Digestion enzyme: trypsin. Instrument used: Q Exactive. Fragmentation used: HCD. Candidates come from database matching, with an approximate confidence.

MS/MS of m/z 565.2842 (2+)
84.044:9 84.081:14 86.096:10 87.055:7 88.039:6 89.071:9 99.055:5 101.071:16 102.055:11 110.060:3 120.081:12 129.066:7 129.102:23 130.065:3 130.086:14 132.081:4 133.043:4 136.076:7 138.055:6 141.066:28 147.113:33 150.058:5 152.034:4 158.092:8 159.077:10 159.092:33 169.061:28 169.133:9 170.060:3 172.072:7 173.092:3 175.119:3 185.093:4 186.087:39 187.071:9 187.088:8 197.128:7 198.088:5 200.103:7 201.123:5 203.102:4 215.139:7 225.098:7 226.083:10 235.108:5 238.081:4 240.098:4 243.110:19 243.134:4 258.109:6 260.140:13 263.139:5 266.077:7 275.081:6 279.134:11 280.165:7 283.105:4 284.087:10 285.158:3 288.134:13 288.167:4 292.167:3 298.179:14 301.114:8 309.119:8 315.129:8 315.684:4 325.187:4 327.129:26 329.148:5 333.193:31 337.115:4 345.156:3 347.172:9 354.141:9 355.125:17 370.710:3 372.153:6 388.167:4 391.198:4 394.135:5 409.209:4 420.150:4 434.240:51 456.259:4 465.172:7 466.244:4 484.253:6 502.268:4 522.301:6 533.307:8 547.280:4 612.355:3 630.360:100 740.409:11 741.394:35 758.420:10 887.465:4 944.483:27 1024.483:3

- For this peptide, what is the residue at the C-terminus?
  K, that is, lysine.

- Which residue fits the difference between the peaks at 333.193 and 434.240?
  A residue mass of 101.048, that of threonine (T), matches the observed gap of 101.047.

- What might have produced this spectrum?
  ANGEQPVTWK
Estimated probability: 99%

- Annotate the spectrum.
  147.113  y(1)
333.193  y(2)
434.240  y(3)
533.307  y(4)
630.360  y(5)
315.684  y(5)²⁺
758.420  y(6)
887.465  y(7)
944.483  y(8)
186.087  b(2)
243.110  b(3)
372.153  b(4)
129.102  y(1)-H2O
130.086  y(1)-NH3
612.355  y(5)-H2O
740.409  y(6)-H2O
741.394  y(6)-NH3
370.710  y(6)-H2O²⁺
169.061  b(2)-NH3
225.098  b(3)-H2O
226.083  b(3)-NH3
354.141  b(4)-H2O
355.125  b(4)-NH3
158.092  a(2)
159.077  internal-GE-CO
169.133  internal-PV-CO
172.072  internal-NG
187.071  internal-GE
197.128  internal-PV
201.123  internal-VT
240.098  internal-EQ-H2O
258.109  internal-EQ
260.140  internal-TW-CO
280.165  internal-PVT-H2O
283.105  internal-NGE-H2O
288.134  internal-TW
298.179  internal-PVT
301.114  internal-NGE
315.129  internal-GEQ
325.187  internal-QPV
484.253  internal-PVTW
84.044  immonium E-H2O
84.081  immonium K-NH3
87.055  immonium N
101.071  immonium Q
102.055  immonium E
159.092  immonium W

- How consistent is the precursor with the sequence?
  The m/z calculates to 565.2855, so the error is -2.2 ppm.

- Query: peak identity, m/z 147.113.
  You are looking at y(1) at m/z 147.113, which corresponds to the last residue (K), charge 1+.